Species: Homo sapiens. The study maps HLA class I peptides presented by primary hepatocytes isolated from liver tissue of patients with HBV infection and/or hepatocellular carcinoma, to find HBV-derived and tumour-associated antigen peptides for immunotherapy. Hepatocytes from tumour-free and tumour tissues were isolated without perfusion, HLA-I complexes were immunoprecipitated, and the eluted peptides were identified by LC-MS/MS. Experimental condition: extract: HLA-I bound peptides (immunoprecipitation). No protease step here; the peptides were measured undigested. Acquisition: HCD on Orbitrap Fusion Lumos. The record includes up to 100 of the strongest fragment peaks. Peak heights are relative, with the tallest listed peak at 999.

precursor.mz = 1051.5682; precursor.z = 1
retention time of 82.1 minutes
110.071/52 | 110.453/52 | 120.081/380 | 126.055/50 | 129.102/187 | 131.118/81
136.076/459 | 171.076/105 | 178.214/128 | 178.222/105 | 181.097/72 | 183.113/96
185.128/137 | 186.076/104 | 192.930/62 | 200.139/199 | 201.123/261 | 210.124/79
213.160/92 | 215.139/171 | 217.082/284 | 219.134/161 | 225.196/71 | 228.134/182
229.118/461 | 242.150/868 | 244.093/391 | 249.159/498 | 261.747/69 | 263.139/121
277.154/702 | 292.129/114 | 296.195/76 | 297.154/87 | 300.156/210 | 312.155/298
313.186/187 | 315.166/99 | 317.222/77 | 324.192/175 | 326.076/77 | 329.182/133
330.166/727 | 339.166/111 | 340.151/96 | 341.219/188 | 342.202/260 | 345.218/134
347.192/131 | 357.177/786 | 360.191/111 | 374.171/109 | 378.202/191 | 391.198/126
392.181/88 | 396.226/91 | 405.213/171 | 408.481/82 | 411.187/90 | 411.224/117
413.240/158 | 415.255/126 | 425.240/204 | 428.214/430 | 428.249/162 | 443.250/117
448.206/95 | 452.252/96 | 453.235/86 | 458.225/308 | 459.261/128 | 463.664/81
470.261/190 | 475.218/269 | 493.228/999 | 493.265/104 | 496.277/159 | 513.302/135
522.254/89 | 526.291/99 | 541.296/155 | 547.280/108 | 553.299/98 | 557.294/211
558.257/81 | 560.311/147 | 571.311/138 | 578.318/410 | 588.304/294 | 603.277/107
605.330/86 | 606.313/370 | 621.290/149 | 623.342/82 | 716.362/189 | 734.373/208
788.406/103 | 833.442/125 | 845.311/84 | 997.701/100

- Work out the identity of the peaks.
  [(219.134, "y(2) +SL"), (277.154, "b(2) +YL"), (378.202, "b(3) +T"), (493.228, "b(4) +D"), (606.313, "b(5) +L"), (734.373, "b(6) +Q"), (833.442, "b(7) +V"), (201.123, "y(2)-H2O"), (428.249, "y(4)-H2O"), (475.218, "b(4)-H2O"), (588.304, "b(5)-H2O"), (716.362, "b(6)-H2O"), (249.159, "a(2)"), (578.318, "a(5)"), (297.154, "internal QVS-H2O"), (312.155, "internal LTD-H2O"), (315.166, "internal QVS"), (330.166, "internal LTD"), (341.219, "internal LQV"), (357.177, "internal DLQ"), (443.250, "internal LTDL"), (458.225, "internal TDLQ"), (136.076, "Y immonium")]

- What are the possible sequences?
  YLTDLQVSL [very strong]

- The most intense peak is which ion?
  Peak at m/z 493.228, assigned b(4): the first 4 residues (YLTD), charge 1+.